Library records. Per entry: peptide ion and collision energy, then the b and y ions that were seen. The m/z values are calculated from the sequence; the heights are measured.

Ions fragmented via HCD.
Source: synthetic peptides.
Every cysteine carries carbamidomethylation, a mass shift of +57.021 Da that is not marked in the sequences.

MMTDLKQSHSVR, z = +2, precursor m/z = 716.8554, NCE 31
<pre>
175.119  3049 (y1)
263.088  3850 (b2)
274.187  1221 (y2)
361.219  1703 (y3)
364.136  914 (b3)
421.236  1223 (y7^2)
477.778  3684 (y8^2)
479.163  3598 (b4)
498.278  1965 (y4)
535.291  1842 (y9^2)
585.310  5698 (y5)
585.815  6757 (y10^2)
592.247  1327 (b5)
651.335  4094 (y11^2)
713.369  9999 (y6)
720.342  406 (b6)
841.464  7558 (y7)
848.400  956 (b7)
935.432  495 (b8)
954.548  3361 (y8)
1069.575  3198 (y9)
1072.491  553 (b9)
1170.623  5463 (y10)
1258.592  622 (b11)
1301.663  956 (y11)
</pre>

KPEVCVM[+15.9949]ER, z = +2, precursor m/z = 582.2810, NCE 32
<pre>
175.119  1730 (y1)
226.155  3579 (b2)
304.162  382 (y2)
355.198  827 (b3)
355.652  103 (y5^2)
405.186  174 (y6^2)
451.197  755 (y3)
454.266  1026 (b4)
518.234  9999 (y8^2)
614.297  222 (b5)
710.296  3369 (y5)
713.365  396 (b6)
809.364  4484 (y6)
860.400  198 (b7)
938.407  4985 (y7)
989.443  350 (b8)
1035.460  8817 (y8)
</pre>

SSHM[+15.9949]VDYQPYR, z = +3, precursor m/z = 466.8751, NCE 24
<pre>
175.071  55 (b2)
175.119  422 (y1)
218.121  1282 (y3^2)
279.621  103 (b5^2)
282.150  70 (y4^2)
312.130  66 (b3)
337.134  1151 (b6^2)
338.182  280 (y2)
363.682  227 (y5^2)
418.666  1394 (b7^2)
435.235  9999 (y3)
459.166  247 (b4)
482.695  1226 (b8^2)
558.234  494 (b5)
563.294  793 (y4)
673.261  1505 (b6)
726.357  308 (y5)
836.324  850 (b7)
841.384  72 (y6)
964.383  182 (b8)
</pre>

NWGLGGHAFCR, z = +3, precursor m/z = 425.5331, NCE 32
<pre>
175.119  1628 (y1)
301.130  651 (b2)
335.150  1203 (y2)
345.661  4958 (y5^2)
358.151  210 (b3)
374.171  1730 (y6^2)
402.682  7865 (y7^2)
459.224  2890 (y8^2)
470.725  382 (b9^2)
482.218  4843 (y3)
487.735  6816 (y9^2)
553.255  9999 (y4)
690.314  1584 (y5)
747.336  998 (y6)
804.357  4611 (y7)
917.441  376 (y8)
974.463  387 (y9)
</pre>

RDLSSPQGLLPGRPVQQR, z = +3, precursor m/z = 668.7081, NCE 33
<pre>
175.119  7206 (y1)
272.135  2741 (b2)
303.178  627 (y2)
314.182  437 (y5^2)
328.672  768 (b6^2)
385.219  425 (b3)
392.701  1733 (b7^2)
421.212  5834 (b8^2)
431.236  384 (y3)
469.270  3527 (y8^2)
472.251  1178 (b4)
477.754  1432 (b9^2)
525.812  1100 (y9^2)
530.305  382 (y4)
559.283  5346 (b5)
610.865  718 (y11^2)
627.357  8627 (y5)
674.894  419 (y12^2)
689.383  3108 (b13^2)
723.420  4289 (y13^2)
766.936  1867 (y14^2)
784.395  1474 (b7)
787.444  772 (b15^2)
810.452  2400 (y15^2)
841.416  9999 (b8)
851.473  1523 (b16^2)
866.995  6332 (y16^2)
915.503  3401 (b17^2)
924.508  6064 (y17^2)
937.533  2284 (y8)
954.500  6479 (b9)
1067.584  3100 (b10)
1221.659  377 (b12)
</pre>

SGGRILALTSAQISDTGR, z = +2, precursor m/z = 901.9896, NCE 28
<pre>
175.119  1245 (y1)
232.140  307 (y2)
333.188  9999 (y3)
358.183  1260 (b4)
448.215  355 (y4)
471.267  363 (b5)
535.247  443 (y5)
578.328  225 (b12^2)
584.352  319 (b6)
648.331  362 (y6)
655.389  345 (b7)
768.473  469 (b8)
776.390  399 (y7)
829.963  273 (y16^2)
847.427  391 (y8)
934.459  726 (y9)
956.552  236 (b10)
1027.589  569 (b11)
1035.506  1467 (y10)
1148.591  1005 (y11)
1155.648  549 (b12)
1219.628  1222 (y12)
1268.732  532 (b13)
1332.712  1095 (y13)
1445.796  805 (y14)
1470.791  4521 (b15)
</pre>

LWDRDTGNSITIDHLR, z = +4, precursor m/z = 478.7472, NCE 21
<pre>
175.119  197 (y1)
213.135  113 (y3^2)
300.171  1010 (b2)
377.714  1047 (y6^2)
425.262  160 (y3)
434.256  493 (y7^2)
477.772  784 (y8^2)
479.723  1601 (b8^2)
499.930  438 (y13^3)
523.239  466 (b9^2)
534.793  629 (y9^2)
538.273  8764 (y14^3)
540.289  857 (y4)
600.299  9999 (y15^3)
613.828  202 (y11^2)
630.304  233 (b11^2)
653.373  690 (y5)
754.421  1749 (y6)
</pre>

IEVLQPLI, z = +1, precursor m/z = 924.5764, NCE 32
<pre>
243.134  9999 (b2)
245.186  2225 (y2)
342.202  8363 (b3)
342.239  4497 (y3)
455.286  2063 (b4)
583.345  523 (b5)
</pre>

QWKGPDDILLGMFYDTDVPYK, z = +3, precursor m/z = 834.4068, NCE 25
<pre>
147.113  1987 (y1)
407.229  9999 (y3)
470.730  3454 (b8^2)
506.297  1182 (y4)
527.272  2524 (b9^2)
612.325  2717 (b11^2)
722.372  2353 (y6)
781.384  1435 (y13^2)
827.368  1361 (b7)
837.399  2678 (y7)
940.452  2356 (b8)
1000.462  5268 (y8)
1001.479  3396 (y17^2)
1147.531  4472 (y9)
1278.571  1460 (y10)
1335.593  4350 (y11)
</pre>

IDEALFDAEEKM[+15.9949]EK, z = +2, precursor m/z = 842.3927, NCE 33
<pre>
147.113  725 (y1)
229.118  7641 (b2)
276.155  503 (y2)
358.161  7270 (b3)
423.191  2353 (y3)
429.198  9999 (b4)
440.708  236 (y7^2)
498.221  357 (y8^2)
542.282  1078 (b5)
551.286  2065 (y4)
571.755  1307 (y9^2)
628.297  1308 (y10^2)
663.816  972 (y11^2)
680.328  1669 (y5)
689.350  182 (b6)
728.337  866 (y12^2)
785.851  903 (y13^2)
804.377  313 (b7)
809.371  1255 (y6)
875.415  83 (b8)
880.408  2995 (y7)
995.435  4130 (y8)
1133.500  72 (b10)
1142.503  5873 (y9)
1255.588  2323 (y10)
1326.625  820 (y11)
1455.667  299 (y12)
1570.694  269 (y13)
</pre>